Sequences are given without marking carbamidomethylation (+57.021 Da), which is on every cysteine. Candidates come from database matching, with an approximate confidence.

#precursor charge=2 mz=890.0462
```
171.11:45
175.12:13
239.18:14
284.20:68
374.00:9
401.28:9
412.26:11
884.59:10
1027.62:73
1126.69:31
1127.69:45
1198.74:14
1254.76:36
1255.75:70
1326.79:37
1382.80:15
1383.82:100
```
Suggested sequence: VALLGAGAVGSQVAALLLR (prob. 0.90)
Chemical formula: C80H143N23O22
Precursor error: +0.0 ppm
Matched intensity: 48%
Bond coverage: 8 of 18
Measured neutral mass: 1778.078 Da
Fragment matches: 171.11 -> b2 | 175.12 -> y1 | 284.20 -> b3 | 401.28 -> y3 | 1027.62 -> y10 | 1126.69 -> y11 | 1254.76 -> y13 | 1382.80 -> y15

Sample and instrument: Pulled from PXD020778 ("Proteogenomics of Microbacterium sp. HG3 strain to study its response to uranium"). The analysed material came from Microbacterium sp. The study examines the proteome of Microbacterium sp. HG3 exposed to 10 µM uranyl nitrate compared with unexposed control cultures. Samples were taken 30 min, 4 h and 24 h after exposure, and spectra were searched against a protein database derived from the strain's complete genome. The sample: strain: HG3. Protease for the digest: trypsin. What were the spectra measured on? Q Exactive HF.